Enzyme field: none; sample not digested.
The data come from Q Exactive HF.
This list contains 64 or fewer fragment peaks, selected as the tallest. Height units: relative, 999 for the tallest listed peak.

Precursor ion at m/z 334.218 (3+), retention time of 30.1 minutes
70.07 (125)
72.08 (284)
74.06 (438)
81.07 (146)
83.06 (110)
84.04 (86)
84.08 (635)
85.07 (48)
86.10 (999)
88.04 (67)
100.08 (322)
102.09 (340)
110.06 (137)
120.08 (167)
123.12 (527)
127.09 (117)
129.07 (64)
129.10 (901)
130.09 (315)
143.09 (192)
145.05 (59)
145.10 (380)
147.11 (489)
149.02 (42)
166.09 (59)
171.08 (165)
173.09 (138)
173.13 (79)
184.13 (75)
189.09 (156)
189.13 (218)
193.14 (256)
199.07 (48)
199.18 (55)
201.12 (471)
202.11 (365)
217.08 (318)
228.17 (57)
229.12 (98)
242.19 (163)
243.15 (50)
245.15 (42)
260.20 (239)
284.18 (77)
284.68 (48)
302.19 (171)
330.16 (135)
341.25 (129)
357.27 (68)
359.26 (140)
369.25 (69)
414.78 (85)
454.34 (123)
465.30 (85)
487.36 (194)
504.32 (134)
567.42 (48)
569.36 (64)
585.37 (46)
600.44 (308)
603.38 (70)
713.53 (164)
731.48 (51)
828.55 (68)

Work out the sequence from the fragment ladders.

The precursor, m/z 334.218 with charge state 3+, has neutral mass 999.632 Da.

y ions in order from the C-terminus, measured from water plus a proton (19.018):
y1 147.11: +128.09 = K
y2 260.20: +113.09 = L/I
y3 359.26: +99.06 = V
y4 487.36: +128.10 = K
y5 600.44: +113.08 = L/I
y6 713.53: +113.09 = L/I
y7 828.55: +115.02 = D
What remains between the final y ion and the whole peptide (MH+)? 172.09 = a gap that fits A + T (order open)

Putting the steps together: <172.09>DLLKVLK. This is not a full sequence. Leu and Ile weigh the same, so both are written L.

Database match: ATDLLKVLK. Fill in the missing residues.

The gap of 172.09 is AT, calculated 172.085.
The whole peptide comes to 999.633 Da, against 999.632 measured.

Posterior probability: 99%
Peak annotations:
72.08	imm. V
74.06	y1++
84.08	imm. K-NH3
86.10	imm. L/I
88.04	imm. D
129.10	y1-H2O
130.09	y1-NH3
145.10	a2
147.11	y1
173.09	b2
242.19	y2-H2O
260.20	y2
330.16	int(TDL)
341.25	y3-H2O
357.27	y6++
359.26	y3
414.78	y7++
454.34	int(LLKV)
465.30	y8++
487.36	y4
600.44	y5
713.53	y6
828.55	y7